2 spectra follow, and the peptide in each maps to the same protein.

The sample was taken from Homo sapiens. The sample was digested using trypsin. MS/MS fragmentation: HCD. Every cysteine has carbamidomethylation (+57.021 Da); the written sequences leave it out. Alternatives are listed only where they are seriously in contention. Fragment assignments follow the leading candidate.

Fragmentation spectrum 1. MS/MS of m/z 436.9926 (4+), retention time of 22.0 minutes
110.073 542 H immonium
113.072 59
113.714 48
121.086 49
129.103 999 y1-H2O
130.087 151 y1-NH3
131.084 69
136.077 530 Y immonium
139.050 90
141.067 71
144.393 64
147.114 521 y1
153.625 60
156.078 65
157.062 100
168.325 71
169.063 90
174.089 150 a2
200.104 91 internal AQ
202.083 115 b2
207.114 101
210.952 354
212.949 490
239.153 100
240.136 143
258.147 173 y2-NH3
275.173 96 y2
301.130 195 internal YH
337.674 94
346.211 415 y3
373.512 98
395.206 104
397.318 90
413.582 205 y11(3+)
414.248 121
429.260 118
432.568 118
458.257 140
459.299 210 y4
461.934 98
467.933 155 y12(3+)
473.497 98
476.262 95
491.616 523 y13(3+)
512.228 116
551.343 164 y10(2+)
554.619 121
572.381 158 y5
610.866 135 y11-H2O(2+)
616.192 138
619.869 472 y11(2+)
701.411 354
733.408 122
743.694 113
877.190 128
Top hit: NSAAYHSKGKELLAQK
Confidence in the match: very high

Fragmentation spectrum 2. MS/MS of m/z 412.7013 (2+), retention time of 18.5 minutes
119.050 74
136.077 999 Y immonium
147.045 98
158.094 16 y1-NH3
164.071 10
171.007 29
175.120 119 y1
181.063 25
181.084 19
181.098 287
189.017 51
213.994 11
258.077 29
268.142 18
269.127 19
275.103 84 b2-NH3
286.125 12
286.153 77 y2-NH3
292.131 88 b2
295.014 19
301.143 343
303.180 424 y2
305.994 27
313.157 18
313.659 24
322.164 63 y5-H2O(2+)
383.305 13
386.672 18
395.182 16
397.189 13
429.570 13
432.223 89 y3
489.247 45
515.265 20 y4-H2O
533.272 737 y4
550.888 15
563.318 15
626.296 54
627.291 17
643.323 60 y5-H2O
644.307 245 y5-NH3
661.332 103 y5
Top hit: YQTEQR
Confidence in the match: very high

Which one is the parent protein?
BAR/IMD domain-containing adapter protein 2 (BAIAP2, Q9UQB8).

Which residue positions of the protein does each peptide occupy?
YQTEQR (123-128), NSAAYHSKGKELLAQK (207-222).

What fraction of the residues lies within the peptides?
The peptides cover 22 of the 552 residues, i.e. 4%.